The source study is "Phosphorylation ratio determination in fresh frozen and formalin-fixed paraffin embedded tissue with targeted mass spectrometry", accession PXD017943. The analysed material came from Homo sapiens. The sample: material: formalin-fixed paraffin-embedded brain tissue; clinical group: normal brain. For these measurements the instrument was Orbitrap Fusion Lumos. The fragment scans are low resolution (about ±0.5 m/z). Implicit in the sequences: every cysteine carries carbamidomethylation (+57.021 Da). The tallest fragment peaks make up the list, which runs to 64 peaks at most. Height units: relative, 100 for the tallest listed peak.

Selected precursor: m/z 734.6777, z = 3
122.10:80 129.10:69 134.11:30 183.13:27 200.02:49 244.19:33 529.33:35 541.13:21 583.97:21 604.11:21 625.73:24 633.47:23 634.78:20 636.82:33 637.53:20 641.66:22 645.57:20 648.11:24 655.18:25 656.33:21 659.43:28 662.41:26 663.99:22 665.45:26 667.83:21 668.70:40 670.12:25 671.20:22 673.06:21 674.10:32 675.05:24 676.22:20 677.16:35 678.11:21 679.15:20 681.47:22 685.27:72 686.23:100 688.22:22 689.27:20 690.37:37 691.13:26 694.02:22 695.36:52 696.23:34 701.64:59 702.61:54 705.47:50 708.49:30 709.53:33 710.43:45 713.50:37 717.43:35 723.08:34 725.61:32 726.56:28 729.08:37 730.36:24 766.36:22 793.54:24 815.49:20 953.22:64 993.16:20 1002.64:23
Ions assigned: 244.19 is y2 +PK, 793.54 is y7, 723.08 is y13 2+, 766.36 is y14 2+ +S, 200.02 is b2 +AQ, 655.18 is b13 2+, 705.47 is b14 2+ +T, 686.23 is b20 3+, 695.36 is y7-H3PO4, 665.45 is y12-H2O 2+, 717.43 is y14-H3PO4 2+, 129.10 is y1-H2O or b3 2+, 674.10 is y12 2+ or y13-H3PO4 2+
Best hit: AQGGQTQSPTKSHTPSPTS[+79.9663]PK - 55%; alternatively AQGGQTQSPTKSHTPS[+79.9663]PTSPK - 15%; alternatively AQGGQTQSPTKSHT[+79.9663]PSPTSPK - 10%